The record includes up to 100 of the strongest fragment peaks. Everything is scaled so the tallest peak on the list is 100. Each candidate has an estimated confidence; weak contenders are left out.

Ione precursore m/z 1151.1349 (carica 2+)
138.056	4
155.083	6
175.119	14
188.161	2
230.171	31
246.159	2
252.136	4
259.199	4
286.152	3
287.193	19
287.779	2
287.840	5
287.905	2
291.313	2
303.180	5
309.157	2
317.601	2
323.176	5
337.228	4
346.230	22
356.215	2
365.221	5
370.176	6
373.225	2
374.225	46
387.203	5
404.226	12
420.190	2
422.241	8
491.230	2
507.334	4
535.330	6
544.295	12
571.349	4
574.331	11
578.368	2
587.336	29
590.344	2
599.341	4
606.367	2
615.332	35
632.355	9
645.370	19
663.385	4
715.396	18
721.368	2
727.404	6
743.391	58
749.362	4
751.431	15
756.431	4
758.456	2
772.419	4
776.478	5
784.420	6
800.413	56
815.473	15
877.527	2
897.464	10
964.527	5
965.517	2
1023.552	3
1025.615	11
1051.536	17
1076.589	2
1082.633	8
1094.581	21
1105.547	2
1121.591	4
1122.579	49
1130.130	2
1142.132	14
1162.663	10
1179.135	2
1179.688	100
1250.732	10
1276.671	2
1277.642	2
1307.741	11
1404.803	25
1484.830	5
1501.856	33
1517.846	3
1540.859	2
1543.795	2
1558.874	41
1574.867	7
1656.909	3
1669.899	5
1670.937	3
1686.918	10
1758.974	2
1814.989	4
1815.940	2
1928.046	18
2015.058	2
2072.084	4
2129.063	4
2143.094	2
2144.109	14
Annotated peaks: 175.12 -> y1; 246.16 -> y2; 303.18 -> y3; 404.23 -> y4; 574.33 -> y6; 645.37 -> y7; 758.46 -> y8; 815.47 -> y9; 1025.62 -> y11; 1082.63 -> y12; 1179.69 -> y13; 590.34 -> y13²⁺; 1250.73 -> y14; 1307.74 -> y15; 1404.80 -> y16; 1501.86 -> y17; 751.43 -> y17²⁺; 1558.87 -> y18; 1686.92 -> y19; 1814.99 -> y21; 1928.05 -> y22; 964.53 -> y22²⁺; 2015.06 -> y23; 287.19 -> b1; 374.23 -> b2; 544.30 -> b4; 615.33 -> b5; 743.39 -> b6; 800.41 -> b7; 897.46 -> b8; 1051.54 -> b10; 1122.58 -> b11; 1543.80 -> b16; 1656.91 -> b17; 286.15 -> y3-NH3; 387.20 -> y4-NH3; 1162.66 -> y13-NH3; 1484.83 -> y17-NH3; 1540.86 -> y18-H2O; 1669.90 -> y19-NH3; 356.22 -> b2-H2O; 1105.55 -> b11-NH3; 259.20 -> a1; 346.23 -> a2; 587.34 -> a5; 715.40 -> a6; 772.42 -> a7; 1023.55 -> a10; 1094.58 -> a11; 1142.13 -> precursor-H2O²⁺; 155.08 -> internal-GP; 252.14 -> internal-GPP; 309.16 -> internal-GPPG; 365.22 -> internal-PGPL; 370.18 -> internal-P(+15.99)GAQ; 422.24 -> internal-PGPLG; 535.33 -> internal-PGPLGI; 230.17 -> whole tag
Ranked matches:
  (+229.16)-GSP(+15.99)GAQGPPGAPGPLGIAGITGAR (90%)
Monoisotopic mass: 2300.2440 Da | Error: +4.9 ppm | Explained intensity: 86% | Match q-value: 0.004 | Precursor neutral mass: 2300.255 Da

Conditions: This one is from Homo sapiens. Recorded for this sample: run type: fraction series; material: synovial tissue; mixed groups: rheumatoid arthritis pools and osteoarthritis pools; extract: high pH reversed-phase peptide fraction. The protein sample was treated with trypsin for digestion. Fragmentation was carried out by HCD, with Q Exactive as the instrument.